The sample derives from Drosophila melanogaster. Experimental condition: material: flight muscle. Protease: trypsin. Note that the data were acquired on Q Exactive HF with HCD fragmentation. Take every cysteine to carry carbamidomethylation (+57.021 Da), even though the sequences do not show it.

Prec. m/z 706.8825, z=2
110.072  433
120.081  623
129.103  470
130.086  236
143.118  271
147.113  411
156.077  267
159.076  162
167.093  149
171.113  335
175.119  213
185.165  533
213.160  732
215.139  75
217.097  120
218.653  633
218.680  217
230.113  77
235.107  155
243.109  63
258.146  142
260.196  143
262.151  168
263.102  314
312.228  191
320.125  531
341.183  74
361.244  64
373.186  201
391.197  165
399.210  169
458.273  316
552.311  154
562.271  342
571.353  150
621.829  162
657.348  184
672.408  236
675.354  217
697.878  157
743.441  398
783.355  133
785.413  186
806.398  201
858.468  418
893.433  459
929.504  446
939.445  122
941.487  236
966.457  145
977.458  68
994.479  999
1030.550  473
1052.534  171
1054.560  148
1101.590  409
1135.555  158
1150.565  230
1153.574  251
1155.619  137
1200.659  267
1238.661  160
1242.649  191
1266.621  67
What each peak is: y1-H2O at 129.103 | y1 at 147.113 | b2 at 171.113 | a2 at 143.118 | b12 at 1153.574 | y1-NH3 at 130.086 | y9 at 941.487 | y12 at 1242.649 | y13++ at 657.348 | b11 at 1052.534 | y12++ at 621.829 | b12-H2O at 1135.555 | parent-H2O++ at 697.878 | y10 at 1054.560 | y2 at 260.196 | b3 at 258.146 | y11 at 1155.619 | b8 at 783.355 | b10 at 939.445 | b4-H2O at 341.183 | y3 at 361.244
Peptide call: VASTLSSDGVLTIK and a sodium ion in place of a proton (+21.982 Da), position not fixed by the fragments
P(correct): 90%
Not ruled out: none found
Protein: Heat shock protein 23 (Hsp23, P02516)